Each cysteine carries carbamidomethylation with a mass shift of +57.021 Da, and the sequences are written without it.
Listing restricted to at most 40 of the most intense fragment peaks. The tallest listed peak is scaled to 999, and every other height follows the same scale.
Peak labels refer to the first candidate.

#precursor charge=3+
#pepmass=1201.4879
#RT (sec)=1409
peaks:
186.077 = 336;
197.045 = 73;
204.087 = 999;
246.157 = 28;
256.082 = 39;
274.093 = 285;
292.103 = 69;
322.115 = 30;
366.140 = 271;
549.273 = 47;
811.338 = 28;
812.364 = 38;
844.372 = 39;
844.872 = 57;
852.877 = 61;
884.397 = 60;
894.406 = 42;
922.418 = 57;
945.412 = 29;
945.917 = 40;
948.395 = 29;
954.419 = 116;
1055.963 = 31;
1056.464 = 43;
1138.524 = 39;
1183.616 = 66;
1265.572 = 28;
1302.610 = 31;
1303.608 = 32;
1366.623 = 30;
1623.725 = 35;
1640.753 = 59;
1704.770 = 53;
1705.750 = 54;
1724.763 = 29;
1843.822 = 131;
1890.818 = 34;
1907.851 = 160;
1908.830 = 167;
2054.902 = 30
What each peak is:
549.27 → y4
811.34 → y6 +M(+15.99)D
948.40 → y7 +H
1265.57 → y10 +GFL
1366.62 → y11 +T
884.40 → y7-CH4SO
322.12 → b3-NH3
186.08 → HexNAc-H2O
204.09 → HexNAc
274.09 → NeuAc-H2O
292.10 → NeuAc
366.14 → HexHexNAc
852.88 → Y0++
954.42 → Y1++
1055.96 → Y2++
1704.77 → Y0
1907.85 → Y1
1056.46 → Y2++ isotope
Interpretation: SNHTGFLHM(+15.99)DCEIK, glycosylated (about 1898 Da of glycan, composition uncertain) (confidence 90%)
Observed mass: 3601.442 Da

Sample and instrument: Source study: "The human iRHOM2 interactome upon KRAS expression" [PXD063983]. Biological source: Homo sapiens. Sample details: material: cells (anti-HA immunoprecipitate); genotype: HA-iRhom2 wild type; treatment: KRAS G12V expression; medium: DMEM high glucose with 10% FBS; extract: anti-HA pull-down, on-bead tryptic digest. Digestion of the proteins employed trypsin. Acquisition details: instrument Q Exactive, fragmentation HCD.